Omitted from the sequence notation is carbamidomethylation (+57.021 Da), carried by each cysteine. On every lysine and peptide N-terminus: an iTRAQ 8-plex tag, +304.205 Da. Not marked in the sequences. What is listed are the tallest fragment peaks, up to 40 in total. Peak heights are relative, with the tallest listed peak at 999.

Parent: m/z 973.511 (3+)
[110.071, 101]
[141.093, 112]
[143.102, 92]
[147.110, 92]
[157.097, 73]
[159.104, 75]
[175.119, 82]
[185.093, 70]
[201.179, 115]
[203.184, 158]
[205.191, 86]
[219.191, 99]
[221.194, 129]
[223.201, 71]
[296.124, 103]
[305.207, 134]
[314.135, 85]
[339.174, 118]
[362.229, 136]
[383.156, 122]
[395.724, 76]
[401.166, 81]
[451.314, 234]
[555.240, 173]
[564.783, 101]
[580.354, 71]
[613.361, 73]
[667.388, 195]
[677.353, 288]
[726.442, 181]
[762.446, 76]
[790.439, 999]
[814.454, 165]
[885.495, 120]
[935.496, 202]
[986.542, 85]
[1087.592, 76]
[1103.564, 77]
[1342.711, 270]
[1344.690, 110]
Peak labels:
  451.314 y1+
  580.354 y2+
  667.388 y3+
  814.454 y4+
  885.495 y5+
  986.542 y6+
  1087.592 y7+
  1342.711 y10+
  362.229 b1+
  677.353 b4+
  790.439 b5+
  1103.564 b8+
  613.361 b4-CH4SO+
  726.442 b5-CH4SO+
  762.446 a5+
  157.097 int. PS-CO
  185.093 int. PS
  296.124 int. PSE-H2O
  314.135 int. PSE
  401.166 int. PSES
Best candidate: GPM[Oxidation]ALPSESATLTPSATTAFSEK (prob. 99%)
Formula: C113[13C]14H208N30[15N]2O43S | Bond coverage: 12 of 22 | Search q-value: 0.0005 | Observed mass: 2917.511 Da | Residues the ladder does not order: P2-A4, P6-E8, S9-T13, P14-A16

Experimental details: Sample species: Sus scrofa domesticus. Sample conditions: run type: fraction series; strain: Duroc x Landrace x Large White crossbred; material: longissimus dorsi skeletal muscle; multiplexed diets: control (1.31% lysine), lysine deficiency (0.83% lysine), lysine rescue, pooled reference; fraction: 14. Peptides were generated by digestion with trypsin. Which instrument and fragmentation? Orbitrap Fusion and HCD.